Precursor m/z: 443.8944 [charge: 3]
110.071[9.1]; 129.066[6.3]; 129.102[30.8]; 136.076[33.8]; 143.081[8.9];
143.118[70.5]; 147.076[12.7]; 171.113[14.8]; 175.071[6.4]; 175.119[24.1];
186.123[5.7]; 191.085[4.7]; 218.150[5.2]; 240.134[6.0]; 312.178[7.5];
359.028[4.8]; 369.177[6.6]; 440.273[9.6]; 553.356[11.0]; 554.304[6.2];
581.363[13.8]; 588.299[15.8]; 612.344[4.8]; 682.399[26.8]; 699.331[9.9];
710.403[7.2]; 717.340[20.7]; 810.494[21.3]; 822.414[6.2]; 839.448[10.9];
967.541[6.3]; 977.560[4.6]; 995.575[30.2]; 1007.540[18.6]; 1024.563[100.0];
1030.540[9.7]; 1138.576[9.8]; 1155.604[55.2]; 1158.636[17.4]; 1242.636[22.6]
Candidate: SSMGKEELRHR
Posterior probability: 0.99
Modified residues: none
Precursor error: -0.4 ppm
Intensity explained: 45%
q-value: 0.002
Taxon: Homo sapiens
Order not shown by the fragments: L8-R9
Ions assigned:
- 110.071: imm(H)
- 147.076: a2
- 175.071: b2
- 175.119: y1
- 186.123: int(GK)
- 312.178: y2
- 581.363: y4
- 710.403: y5
- 822.414: y6-NH3
- 839.448: y6
- 967.541: y7
- 1007.540: y8-NH3
- 1024.563: y8
- 1138.576: y9-NH3
- 1155.604: y9
- 1242.636: y10

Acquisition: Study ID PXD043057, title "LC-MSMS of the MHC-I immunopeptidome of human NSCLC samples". The sample was sourced from Homo sapiens. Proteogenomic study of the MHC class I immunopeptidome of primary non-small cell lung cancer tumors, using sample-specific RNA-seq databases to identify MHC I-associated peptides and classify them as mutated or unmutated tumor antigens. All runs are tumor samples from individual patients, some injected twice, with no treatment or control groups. Sample details: material: lung tumor tissue; clinical group: non-small cell lung carcinoma; extract: MHC class I immunoprecipitation (W6/32), eluted peptides. Data were acquired on peptides that had not been treated with a protease. The data come from orbitrap.